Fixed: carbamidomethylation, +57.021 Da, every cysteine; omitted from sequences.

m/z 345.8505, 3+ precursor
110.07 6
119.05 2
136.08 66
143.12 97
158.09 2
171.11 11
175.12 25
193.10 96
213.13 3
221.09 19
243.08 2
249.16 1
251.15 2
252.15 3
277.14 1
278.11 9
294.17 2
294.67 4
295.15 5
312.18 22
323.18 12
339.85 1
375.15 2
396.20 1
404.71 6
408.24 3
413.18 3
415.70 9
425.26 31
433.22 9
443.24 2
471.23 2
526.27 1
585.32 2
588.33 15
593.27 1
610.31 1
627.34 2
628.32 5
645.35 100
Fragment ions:
| m/z | ion |
|---|---|
| 175.12 | y1 |
| 312.18 | y2 |
| 425.26 | y3 |
| 213.13 | y3(2+) |
| 588.33 | y4 |
| 294.67 | y4(2+) |
| 645.35 | y5 |
| 323.18 | y5(2+) |
| 404.71 | y6(2+) |
| 433.22 | y7(2+) |
| 171.11 | b2 |
| 158.09 | y1-NH3 |
| 294.17 | y2-H2O |
| 295.15 | y2-NH3 |
| 408.24 | y3-NH3 |
| 628.32 | y5-NH3 |
| 396.20 | y6-NH3(2+) |
| 593.27 | b6-H2O |
| 143.12 | a2 |
| 339.85 | precursor-H2O(3+) |
| 193.10 | int(GY-CO) |
| 221.09 | int(GY) |
| 251.15 | int(LH) |
| 278.11 | int(GYG) |
| 471.23 | int(GYLH) |
| 110.07 | imm. H |
| 136.08 | imm. Y |
Interpretation: GIGYGYLHR
Conf.: 99%
PTMs: none | Calculated monoisotopic mass: 1034.5298 Da | Explained intensity: 95% | Backbone bonds with an ion: 7 of 8 | Precursor neutral mass: 1034.530 Da | Order not shown by the fragments: G1-I2

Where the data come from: The sample was prepared from Homo sapiens. Fragmentation method: HCD.